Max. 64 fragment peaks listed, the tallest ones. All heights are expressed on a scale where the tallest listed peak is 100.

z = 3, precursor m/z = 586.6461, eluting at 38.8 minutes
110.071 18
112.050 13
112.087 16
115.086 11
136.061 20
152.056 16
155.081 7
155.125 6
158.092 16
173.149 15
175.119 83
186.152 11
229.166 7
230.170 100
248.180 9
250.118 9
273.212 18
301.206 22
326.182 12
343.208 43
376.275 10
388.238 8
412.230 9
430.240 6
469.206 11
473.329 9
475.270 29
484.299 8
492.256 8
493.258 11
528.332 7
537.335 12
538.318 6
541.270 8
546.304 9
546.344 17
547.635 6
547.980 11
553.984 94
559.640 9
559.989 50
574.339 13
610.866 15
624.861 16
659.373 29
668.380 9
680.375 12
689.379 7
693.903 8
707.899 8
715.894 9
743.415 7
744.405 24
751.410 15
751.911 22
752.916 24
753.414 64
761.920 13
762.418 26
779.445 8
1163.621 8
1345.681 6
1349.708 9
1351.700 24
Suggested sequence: (tmt)-ASSVSTK(tmt)ES(ph)PAR
Certainty: firm
Mods: a TMT 6/10/11-plex tag on the N-terminus, a TMT 6/10/11-plex tag on K7 and phosphorylation on S9
Monoisotopic mass: 1756.9126 Da
Matched intensity: 52%
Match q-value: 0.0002
Organism: Homo sapiens
Precursor neutral mass: 1756.916 Da
Order not fixed by the main ion series: S5-T6, K7-E8, P10-A11
Labelled peaks:
y1	175.12
y3	343.21
b1	301.21
b2	388.24
b3	475.27
b4	574.34
b6	762.42
b8++	624.86
y1-NH3	158.09
y3-NH3	326.18
y4-H3PO4	412.23
y5-H3PO4	541.27
y11-H3PO4++	680.38
b6-H2O	744.41
b9-H3PO4++	659.37
b10-H3PO4++	707.90
b11-H3PO4++	743.42
a1	273.21
a4	546.34
precursor-H3PO4+++	553.98
immonium R-NH3	112.09
whole tag	230.17

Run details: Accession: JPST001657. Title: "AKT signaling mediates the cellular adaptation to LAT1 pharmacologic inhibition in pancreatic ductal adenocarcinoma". The sample was taken from Homo sapiens. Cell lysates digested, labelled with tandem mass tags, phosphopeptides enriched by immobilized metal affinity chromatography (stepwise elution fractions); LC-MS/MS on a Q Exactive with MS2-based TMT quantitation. The protease here was trypsin. The experiment used Q Exactive as its mass spectrometer.